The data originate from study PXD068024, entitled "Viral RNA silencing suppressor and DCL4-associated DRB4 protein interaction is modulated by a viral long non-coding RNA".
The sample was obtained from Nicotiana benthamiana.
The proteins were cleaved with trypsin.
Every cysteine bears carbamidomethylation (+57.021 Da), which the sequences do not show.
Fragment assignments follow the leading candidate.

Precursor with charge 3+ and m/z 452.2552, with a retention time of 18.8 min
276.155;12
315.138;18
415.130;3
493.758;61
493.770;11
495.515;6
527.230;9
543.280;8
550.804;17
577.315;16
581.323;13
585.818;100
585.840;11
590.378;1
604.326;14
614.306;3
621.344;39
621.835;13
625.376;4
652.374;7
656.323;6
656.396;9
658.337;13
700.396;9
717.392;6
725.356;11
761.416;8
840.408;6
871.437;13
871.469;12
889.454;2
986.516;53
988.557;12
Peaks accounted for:
ion	m/z
y2	276.155
y9^2	493.758
y11-NH3^2	577.315
y11^2	585.818
y12^2	621.344
b7	652.374
y8-H2O	871.437
y8	889.454
y9	986.516
Best candidate: LAALPEGLKDAEK
Chance of being right: 99%
Mods: none
Elemental formula: C60H103N15O20
Calculated monoisotopic mass: 1353.7504 Da
Mass error: -4.9 ppm
Share of listed intensity explained: 57%
Bond coverage: 6 of 12
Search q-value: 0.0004
Observed mass: 1353.744 Da